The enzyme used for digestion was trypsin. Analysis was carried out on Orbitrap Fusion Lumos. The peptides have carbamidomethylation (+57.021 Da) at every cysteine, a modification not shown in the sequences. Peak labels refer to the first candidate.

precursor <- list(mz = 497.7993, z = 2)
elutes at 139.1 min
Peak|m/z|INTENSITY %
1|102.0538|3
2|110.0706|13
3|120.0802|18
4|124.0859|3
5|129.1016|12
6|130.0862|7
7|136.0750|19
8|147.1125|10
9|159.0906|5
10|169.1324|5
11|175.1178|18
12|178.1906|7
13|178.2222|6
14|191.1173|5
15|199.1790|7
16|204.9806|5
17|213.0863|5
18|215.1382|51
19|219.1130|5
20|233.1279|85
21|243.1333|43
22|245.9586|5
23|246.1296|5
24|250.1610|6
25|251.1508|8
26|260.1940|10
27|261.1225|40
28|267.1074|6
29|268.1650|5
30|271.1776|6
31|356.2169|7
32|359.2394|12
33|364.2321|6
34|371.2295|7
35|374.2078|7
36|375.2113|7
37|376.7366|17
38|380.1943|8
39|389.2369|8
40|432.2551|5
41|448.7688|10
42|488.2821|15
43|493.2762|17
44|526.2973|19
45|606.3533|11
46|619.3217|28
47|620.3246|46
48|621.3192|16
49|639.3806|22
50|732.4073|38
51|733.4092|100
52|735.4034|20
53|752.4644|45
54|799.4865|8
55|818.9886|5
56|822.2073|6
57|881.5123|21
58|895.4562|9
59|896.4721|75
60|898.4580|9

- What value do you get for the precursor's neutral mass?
  Evaluating 2 × (m/z − 1.00728) gives 993.584 Da.

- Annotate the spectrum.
  147.11 y1 +K | 260.19 y2 +I | 389.24 y3 +E | 526.30 y4 +H | 639.38 y5 +L | 752.46 y6 +I | 376.74 y6 2+ | 881.51 y7 +E | 243.13 b2 +LE | 356.22 b3 +I | 606.35 b5 +LH | 735.40 b6 +E | 129.10 y1-H2O | 130.09 y1-NH3 | 371.23 y3-H2O | 432.26 y7-H2O 2+ | 215.14 a2 | 364.23 int. ILH | 380.19 int. LHE | 493.28 int. EILH | 102.05 immonium E | 110.07 immonium H

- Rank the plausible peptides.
  LEILHEIK (99%)

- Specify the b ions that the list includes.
  b2, b3, b5 and b6.

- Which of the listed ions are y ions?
  y1, y2, y3, y4, y5, y6 and y7.

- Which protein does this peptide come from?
  ERO1-like protein alpha (ERO1A, Q96HE7), residues 345 to 352.